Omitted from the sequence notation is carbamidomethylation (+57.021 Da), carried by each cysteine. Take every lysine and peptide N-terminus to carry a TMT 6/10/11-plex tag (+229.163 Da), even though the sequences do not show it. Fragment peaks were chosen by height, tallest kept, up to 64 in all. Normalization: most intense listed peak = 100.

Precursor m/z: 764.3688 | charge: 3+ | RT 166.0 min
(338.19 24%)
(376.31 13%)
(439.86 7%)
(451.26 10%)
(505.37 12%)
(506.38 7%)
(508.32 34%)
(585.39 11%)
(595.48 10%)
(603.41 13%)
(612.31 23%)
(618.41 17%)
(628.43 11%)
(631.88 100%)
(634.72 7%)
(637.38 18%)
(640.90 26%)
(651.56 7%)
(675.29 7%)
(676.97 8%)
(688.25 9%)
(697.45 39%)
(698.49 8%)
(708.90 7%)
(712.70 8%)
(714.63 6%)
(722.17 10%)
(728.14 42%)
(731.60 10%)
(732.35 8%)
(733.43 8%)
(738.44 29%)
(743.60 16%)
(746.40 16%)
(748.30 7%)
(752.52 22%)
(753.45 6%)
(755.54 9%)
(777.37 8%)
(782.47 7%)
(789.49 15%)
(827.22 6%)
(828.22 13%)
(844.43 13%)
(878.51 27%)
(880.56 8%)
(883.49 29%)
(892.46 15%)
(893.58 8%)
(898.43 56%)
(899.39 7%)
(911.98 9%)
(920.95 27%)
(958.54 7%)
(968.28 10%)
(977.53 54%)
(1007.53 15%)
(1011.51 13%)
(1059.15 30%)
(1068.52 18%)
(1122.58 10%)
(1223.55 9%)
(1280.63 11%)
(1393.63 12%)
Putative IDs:
- CVEFIEDTGLCTEGLYR: 99%
Modified residues: only the fixed ones | Elemental formula: C96[13C]4H156N23[15N]O33S2 | Monoisotopic mass: 2290.0813 Da | Mass error: +1.4 ppm | Share of listed intensity explained: 66% | Bond coverage: 13 of 16 | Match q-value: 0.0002
Peak labels: 338.19 (y2), 439.86 (b5^2+), 451.26 (y3), 508.32 (y4), 585.39 (y10^2+), 603.41 (b8-H2O^2+), 612.31 (b8^2+), 618.41 (b3), 631.88 (b9-H2O^2+), 637.38 (y5), 640.90 (b9^2+), 697.45 (b10^2+), 738.44 (y6), 777.37 (b11^2+), 878.51 (b5), 883.49 (b13-H2O^2+), 892.46 (b13^2+), 898.43 (y7), 899.39 (y7 13C), 911.98 (b14-H2O^2+), 920.95 (b14^2+), 977.53 (b15^2+), 1007.53 (b6), 1011.51 (y8), 1059.15 (b16^2+), 1068.52 (y9), 1122.58 (b7), 1223.55 (b8), 1280.63 (b9), 1393.63 (b10)

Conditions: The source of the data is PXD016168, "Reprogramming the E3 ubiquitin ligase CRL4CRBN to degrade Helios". The analysed material came from Homo sapiens. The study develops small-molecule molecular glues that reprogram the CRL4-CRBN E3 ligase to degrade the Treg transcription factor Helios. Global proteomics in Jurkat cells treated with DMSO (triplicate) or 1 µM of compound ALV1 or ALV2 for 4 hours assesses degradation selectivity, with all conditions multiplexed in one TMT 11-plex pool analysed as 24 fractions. Enzyme: trypsin. Acquired on Orbitrap Fusion Lumos with CID. Fragments were measured at unit resolution, so match them within 0.5 m/z.